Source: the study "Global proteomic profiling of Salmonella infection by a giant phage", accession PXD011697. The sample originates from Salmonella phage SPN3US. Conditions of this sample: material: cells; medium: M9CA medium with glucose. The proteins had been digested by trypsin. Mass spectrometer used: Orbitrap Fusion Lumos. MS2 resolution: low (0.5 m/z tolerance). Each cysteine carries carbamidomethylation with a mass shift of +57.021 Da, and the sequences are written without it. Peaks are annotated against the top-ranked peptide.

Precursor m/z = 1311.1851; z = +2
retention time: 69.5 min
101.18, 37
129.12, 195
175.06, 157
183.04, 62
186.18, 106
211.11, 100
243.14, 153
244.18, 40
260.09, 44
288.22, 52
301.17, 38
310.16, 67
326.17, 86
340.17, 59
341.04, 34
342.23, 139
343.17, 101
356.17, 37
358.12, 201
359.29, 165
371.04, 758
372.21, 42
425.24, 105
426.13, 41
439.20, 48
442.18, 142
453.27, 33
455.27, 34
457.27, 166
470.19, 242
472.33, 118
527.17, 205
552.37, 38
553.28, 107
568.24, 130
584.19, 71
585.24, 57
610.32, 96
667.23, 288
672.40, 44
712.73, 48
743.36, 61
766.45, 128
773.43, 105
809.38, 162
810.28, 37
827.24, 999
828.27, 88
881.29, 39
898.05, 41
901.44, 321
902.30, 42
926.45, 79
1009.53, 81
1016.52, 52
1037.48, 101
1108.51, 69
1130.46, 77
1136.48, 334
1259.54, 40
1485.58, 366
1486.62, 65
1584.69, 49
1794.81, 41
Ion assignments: 175.06 -> y1; 243.14 -> b2; 288.22 -> y2; 342.23 -> y3-NH3; 371.04 -> b3; 372.21 -> b3 iso1; 442.18 -> a4; 453.27 -> b4-NH3; 455.27 -> y4-NH3; 470.19 -> b4; 472.33 -> y4; 527.17 -> b5; 553.28 -> y5-H2O; 584.19 -> b6; 672.40 -> y6; 743.36 -> y13++; 773.43 -> y7; 809.38 -> b8-H2O; 827.24 -> b8; 828.27 -> b8 iso1; 898.05 -> y16++; 901.44 -> y8; 902.30 -> y8 iso1; 1009.53 -> a10; 1016.52 -> y9; 1037.48 -> b10; 1108.51 -> a11; 1130.46 -> y10; 1136.48 -> b11; 1259.54 -> y11; 1485.58 -> y13; 1486.62 -> y13 iso1; 1584.69 -> y14; 1794.81 -> y16
First choice: [Gln->pyro-Glu]-QMQVGGKDPLVPEENDKTTVIALR
Probability: 0.99
Precursor error: +1.0 ppm | Share of listed intensity explained: 67% | Bonds covered: 17 of 23 | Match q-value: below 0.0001 | Order not fixed by the main ion series: Q1-M2, K7-D8, P9-L10, P12-E13, T19-V20, I21-A22